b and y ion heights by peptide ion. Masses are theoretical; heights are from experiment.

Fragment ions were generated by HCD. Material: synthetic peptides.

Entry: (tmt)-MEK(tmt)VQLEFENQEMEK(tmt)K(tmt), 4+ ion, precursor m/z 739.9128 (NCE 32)
[376.2757:67] y1,
[473.7934:33] b4^2,
[497.3120:33] y4^2,
[537.8228:100] b5^2,
[594.3647:33] b6^2,
[658.8860:100] b7^2,
[682.8840:33] y7^2,
[732.4203:33] b8^2,
[796.9415:67] b9^2,
[820.9396:67] y9^2,
[885.4608:33] y10^2,
[942.0029:33] y11^2

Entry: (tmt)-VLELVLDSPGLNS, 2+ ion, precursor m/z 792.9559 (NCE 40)
[220.0928:11] y2,
[329.2386:47] b1,
[333.1768:1] y3,
[390.1983:1] y4,
[442.3227:31] b2,
[487.2511:15] y5,
[571.3653:81] b3,
[684.4493:100] b4,
[783.5178:74] b5,
[896.6018:14] b6,
[1011.6288:31] b7,
[1098.6608:8] b8,
[1252.7350:2] b10,
[1365.8191:1] b11

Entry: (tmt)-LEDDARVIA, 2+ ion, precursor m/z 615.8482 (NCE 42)
[203.1390:11] y2,
[302.2074:1] y3,
[343.2543:22] b1,
[458.3085:23] y4,
[465.2481:43] b6^2,
[472.2969:16] b2,
[514.7823:6] b7^2,
[529.3456:100] y5,
[571.3243:2] b8^2,
[587.3238:29] b3,
[644.3726:18] y6,
[702.3508:65] b4,
[759.3995:5] y7,
[773.3879:11] b5,
[888.4421:5] y8

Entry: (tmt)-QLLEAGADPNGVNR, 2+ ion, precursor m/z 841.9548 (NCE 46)
[175.1190:35] y1,
[289.1619:7] y2,
[358.2288:100] b1,
[388.2303:3] y3,
[445.2518:8] y4,
[471.3128:47] b2,
[559.2947:3] y5,
[584.3969:21] b3,
[656.3475:98] y6,
[713.4395:22] b4,
[784.4766:7] b5,
[841.4981:8] b6,
[912.5352:2] b7,
[970.4701:1] y10,
[1027.5621:6] b8

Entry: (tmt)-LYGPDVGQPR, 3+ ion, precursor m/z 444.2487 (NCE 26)
[175.1190:15] y1,
[272.1717:16] y2,
[278.6637:1] y5^2,
[384.7036:49] y7^2,
[400.2303:7] y3,
[413.2143:21] y8^2,
[457.2518:100] y4,
[506.3176:94] b2,
[556.3202:49] y5,
[563.3391:31] b3,
[671.3471:48] y6,
[768.3999:9] y7,
[825.4213:15] y8,
[931.5087:1] b7

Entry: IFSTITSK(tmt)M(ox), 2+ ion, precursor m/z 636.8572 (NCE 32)
[166.0532:14] y1,
[261.1598:33] b2,
[348.1918:7] b3,
[356.1991:6] y4^2,
[412.7411:4] y5^2,
[449.2395:5] b4,
[523.3112:16] y2,
[554.3342:4] b8^2,
[610.3431:39] y3,
[711.3909:100] y4,
[824.4749:25] y5,
[925.5226:15] y6,
[1012.5546:40] y7,
[1159.6230:4] y8